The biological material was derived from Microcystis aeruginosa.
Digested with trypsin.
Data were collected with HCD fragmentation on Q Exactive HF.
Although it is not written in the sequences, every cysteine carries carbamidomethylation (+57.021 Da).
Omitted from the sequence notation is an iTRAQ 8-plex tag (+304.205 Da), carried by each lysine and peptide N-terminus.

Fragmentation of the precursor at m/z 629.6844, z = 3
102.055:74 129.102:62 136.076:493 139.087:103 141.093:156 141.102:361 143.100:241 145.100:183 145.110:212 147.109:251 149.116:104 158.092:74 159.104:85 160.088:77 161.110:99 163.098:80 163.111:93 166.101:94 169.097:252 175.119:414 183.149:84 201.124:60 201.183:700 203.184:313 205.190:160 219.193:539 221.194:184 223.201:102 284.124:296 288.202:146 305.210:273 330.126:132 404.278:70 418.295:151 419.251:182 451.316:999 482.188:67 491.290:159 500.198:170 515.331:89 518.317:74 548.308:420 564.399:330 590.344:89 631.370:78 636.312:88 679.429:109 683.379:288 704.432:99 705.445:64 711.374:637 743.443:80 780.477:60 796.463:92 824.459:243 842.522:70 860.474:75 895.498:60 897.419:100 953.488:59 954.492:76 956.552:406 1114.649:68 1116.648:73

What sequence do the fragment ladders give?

Precursor record: m/z 629.6844 | charge 3+ | neutral mass 1886.031 Da.

With water plus a proton (19.018) as the starting point, the y ladder from the C-terminus reads:
y1 451.316: +432.298 = K(+304.21)
y2 564.399: +113.083 = L/I
y3 679.429: +115.030 = D
y4 780.477: +101.048 = T
y5 895.498: +115.021 = D
The last y ion falls 991.54 short of MH+, which corresponds to a gap of unknown composition

The b series goes from the N-terminus, and its starting value is a proton (1.007):
b1 491.290: +490.283 = W with the terminal +304.21
b2 548.308: +57.018 = G
b3 711.374: +163.066 = Y
b4 824.459: +113.085 = L/I

From b 824.459, y 895.498 and the neutral mass: 168.09 = possibly A + P

So far the sequence reads WGYL<168.09>DTDLK, with masses in place of the unread parts. L = Leu or Ile.

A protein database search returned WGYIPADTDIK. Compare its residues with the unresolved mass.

Gap 168.09 -> PA (168.090)
The peptide's calculated mass is 1886.040 Da.

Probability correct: 0.99
Ion assignments: Y immonium 136.076 | internal PAD 284.124 | whole tag 305.210 | y1 451.316 | b1 491.290 | internal PADTD 500.198 | b2 548.308 | y2 564.399 | y3 679.429 | a3 683.379 | b3 711.374 | y4 780.477 | a4 796.463 | b4 824.459 | y5 895.498